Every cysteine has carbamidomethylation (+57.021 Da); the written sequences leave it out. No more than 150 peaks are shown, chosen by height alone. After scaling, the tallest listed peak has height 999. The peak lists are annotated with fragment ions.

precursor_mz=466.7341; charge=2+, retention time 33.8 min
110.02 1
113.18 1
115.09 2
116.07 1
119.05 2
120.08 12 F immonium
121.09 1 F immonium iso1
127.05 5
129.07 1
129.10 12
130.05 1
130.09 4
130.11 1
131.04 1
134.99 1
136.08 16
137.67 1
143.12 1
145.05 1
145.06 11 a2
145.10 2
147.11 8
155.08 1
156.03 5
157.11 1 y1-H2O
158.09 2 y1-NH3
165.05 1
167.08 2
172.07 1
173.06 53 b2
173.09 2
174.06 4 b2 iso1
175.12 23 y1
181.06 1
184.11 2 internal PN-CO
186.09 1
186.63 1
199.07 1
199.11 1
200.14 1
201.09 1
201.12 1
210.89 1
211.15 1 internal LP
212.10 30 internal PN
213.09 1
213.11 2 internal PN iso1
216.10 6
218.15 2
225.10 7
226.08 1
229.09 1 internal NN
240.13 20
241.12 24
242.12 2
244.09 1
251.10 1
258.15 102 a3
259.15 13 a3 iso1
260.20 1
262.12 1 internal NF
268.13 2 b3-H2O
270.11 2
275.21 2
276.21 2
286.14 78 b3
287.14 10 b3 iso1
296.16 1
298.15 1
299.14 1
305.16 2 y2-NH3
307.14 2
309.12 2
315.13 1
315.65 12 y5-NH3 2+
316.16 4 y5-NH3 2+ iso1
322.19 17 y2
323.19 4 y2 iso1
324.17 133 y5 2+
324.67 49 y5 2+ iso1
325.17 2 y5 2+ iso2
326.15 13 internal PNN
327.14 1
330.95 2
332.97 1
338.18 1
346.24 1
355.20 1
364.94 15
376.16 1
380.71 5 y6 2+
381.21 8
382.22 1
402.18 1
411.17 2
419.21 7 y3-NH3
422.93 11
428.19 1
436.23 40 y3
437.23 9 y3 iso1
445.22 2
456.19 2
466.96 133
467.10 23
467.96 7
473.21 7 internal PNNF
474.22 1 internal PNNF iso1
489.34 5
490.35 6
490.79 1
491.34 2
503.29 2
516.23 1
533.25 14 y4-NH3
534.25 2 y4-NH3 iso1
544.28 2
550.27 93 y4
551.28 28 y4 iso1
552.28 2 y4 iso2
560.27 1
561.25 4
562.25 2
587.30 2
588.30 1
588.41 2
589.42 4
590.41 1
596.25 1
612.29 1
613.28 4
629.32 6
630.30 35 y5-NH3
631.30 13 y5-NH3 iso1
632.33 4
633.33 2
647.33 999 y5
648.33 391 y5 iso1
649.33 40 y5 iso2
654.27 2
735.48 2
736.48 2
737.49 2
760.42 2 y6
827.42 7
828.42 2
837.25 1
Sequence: DGLPNNFR
Match confidence: 0.99
Modifications: none | Explained intensity: 84% | Bond coverage: 6 of 7

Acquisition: Sample organism: Homo sapiens. The protease used was trypsin. Acquired with HCD fragmentation.